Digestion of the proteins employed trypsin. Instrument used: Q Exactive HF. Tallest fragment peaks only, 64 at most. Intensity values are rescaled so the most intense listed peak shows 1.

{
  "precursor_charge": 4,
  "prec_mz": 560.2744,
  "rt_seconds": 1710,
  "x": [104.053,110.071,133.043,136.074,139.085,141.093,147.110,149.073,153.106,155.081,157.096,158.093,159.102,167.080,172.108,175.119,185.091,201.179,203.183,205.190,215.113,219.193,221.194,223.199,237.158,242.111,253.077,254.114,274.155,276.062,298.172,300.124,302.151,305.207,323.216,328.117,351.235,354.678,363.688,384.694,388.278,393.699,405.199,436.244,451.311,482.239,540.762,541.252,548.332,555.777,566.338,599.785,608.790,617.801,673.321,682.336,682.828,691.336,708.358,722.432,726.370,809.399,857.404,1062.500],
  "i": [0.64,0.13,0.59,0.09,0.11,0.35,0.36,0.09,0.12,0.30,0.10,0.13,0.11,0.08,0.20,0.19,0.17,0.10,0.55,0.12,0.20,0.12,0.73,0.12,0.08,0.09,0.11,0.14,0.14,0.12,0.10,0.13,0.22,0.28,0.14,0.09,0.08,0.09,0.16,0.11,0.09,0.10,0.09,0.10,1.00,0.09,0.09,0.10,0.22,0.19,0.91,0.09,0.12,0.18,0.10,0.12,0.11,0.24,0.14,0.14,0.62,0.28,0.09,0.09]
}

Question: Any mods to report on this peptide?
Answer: Yes. The peptide carries the following: carbamidomethylation on C2, an iTRAQ 8-plex tag on K3, carbamidomethylation on C12 and an iTRAQ 8-plex tag on K14.

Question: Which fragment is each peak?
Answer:
* 451.311 = y1
* 566.338 = y2
* 726.370 = y3
* 363.688 = y3^2
* 857.404 = y4
* 809.399 = b4
* 405.199 = b4^2
* 540.762 = b7^2
* 617.801 = b9^2
* 691.336 = b10^2
* 548.332 = y2-H2O
* 708.358 = y3-H2O
* 354.678 = y3-H2O^2
* 1062.500 = b7-H2O
* 608.790 = b9-H2O^2
* 682.336 = b10-H2O^2
* 682.828 = b10-NH3^2
* 555.777 = precursor-H2O^4
* 242.111 = internal-SPG
* 104.053 = immonium M
* 133.043 = immonium C(cam)
* 305.207 = cleaved tag

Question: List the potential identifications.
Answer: TC(+57.02)K(+304.21)DPSSPGFMC(+57.02)DK(+304.21) (near certain)

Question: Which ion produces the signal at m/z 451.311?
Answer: The signal at m/z 451.311 is annotated y1: the last residue (K), charge 1+.

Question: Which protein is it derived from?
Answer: Peritrophin-44-like protein (C7M84_000705, A0A3R7PRT5), residues 78 to 91.

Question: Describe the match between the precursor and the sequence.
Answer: From the calculated m/z, 560.2758, an error of -2.5 ppm follows.